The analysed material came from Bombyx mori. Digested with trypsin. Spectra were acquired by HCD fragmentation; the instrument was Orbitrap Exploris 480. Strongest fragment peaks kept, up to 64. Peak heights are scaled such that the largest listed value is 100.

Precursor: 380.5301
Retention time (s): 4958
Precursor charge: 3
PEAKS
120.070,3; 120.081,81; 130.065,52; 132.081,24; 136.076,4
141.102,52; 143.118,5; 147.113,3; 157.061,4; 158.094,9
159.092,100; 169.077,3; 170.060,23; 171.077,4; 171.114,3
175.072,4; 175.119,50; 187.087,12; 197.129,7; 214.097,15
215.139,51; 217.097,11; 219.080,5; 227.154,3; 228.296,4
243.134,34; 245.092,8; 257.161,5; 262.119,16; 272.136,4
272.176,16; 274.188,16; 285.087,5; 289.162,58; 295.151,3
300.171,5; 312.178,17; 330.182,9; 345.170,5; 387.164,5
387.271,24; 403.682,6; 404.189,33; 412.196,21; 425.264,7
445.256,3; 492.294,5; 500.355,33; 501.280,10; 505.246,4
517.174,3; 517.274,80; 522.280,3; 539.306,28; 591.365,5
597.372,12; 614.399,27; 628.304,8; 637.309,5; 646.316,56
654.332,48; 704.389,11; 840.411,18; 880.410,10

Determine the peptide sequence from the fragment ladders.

For precursor m/z 380.5301 and charge 3+: neutral mass 1138.568 Da.

The y ions, taken from the C-terminus, build up from water plus a proton (19.018):
y1 175.119: +156.101 = R
y2 312.178: +137.059 = H
y3 425.264: +113.086 = L/I
y4 539.306: +114.042 = N
y5 654.332: +115.026 = D
y6 840.411: +186.079 = W
The last y ion falls 299.16 short of MH+, which corresponds to possibly L/I + W

Together the steps give (299.16 Da)WDNLHR, with each open stretch written as its mass. Any L could be I.

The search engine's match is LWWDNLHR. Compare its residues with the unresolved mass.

299.16 Da is LW, whose residues add up to 299.163.
The peptide's calculated mass is 1138.567 Da.

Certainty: 98%
What each peak is: y1 = 175.119, y2 = 312.178, y3 = 425.264, y4 = 539.306, y5 = 654.332, y6 = 840.411, b2 = 300.171, y1-NH3 = 158.094, y2-NH3 = 295.151, y4-NH3 = 522.280, y5-NH3 = 637.309, y6-NH3^2 = 412.196, a2 = 272.176, imm(W) = 159.092